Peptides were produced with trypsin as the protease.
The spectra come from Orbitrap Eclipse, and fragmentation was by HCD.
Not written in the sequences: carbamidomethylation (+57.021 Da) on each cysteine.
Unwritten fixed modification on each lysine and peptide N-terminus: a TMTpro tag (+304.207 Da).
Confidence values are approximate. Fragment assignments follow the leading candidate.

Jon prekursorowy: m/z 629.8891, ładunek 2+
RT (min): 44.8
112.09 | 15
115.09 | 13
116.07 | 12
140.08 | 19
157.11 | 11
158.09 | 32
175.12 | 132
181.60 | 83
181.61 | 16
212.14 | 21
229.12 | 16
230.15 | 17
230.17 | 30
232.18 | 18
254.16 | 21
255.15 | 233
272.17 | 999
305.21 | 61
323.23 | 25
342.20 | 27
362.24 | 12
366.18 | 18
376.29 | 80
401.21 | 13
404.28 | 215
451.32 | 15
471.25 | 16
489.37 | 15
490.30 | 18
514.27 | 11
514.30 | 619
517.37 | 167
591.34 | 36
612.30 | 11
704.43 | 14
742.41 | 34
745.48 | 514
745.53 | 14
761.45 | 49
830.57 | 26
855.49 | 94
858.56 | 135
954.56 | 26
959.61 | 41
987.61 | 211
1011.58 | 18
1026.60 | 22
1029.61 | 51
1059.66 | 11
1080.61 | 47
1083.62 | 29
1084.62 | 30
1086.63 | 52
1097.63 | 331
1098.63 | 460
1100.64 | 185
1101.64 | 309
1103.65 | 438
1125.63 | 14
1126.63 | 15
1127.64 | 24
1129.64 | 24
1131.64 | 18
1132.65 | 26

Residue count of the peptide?
The peptide is 8 residues long.

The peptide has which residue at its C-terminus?
Residue: arginine (R).

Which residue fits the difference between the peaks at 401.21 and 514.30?
Taking the difference yields 113.09, in agreement with leucine or isoleucine (L/I), residue mass 113.08.

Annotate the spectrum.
{"175.12": "y1", "272.17": "y2", "401.21": "y3", "514.30": "y4", "742.41": "y6", "855.49": "y7", "404.28": "b1", "517.37": "b2", "745.48": "b4", "858.56": "b5", "987.61": "b6", "157.11": "y1-18", "158.09": "y1-17", "254.16": "y2-18", "255.15": "y2-17", "612.30": "y5-17", "376.29": "a1", "489.37": "a2", "830.57": "a5", "959.61": "a6", "229.12": "int LD", "342.20": "int LLD", "471.25": "int LDLE", "112.09": "imm(R-17)", "305.21": "whole tag"}

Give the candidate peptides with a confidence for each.
1. VLLDLEPR | 0.99

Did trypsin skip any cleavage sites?
Missed sites: 0.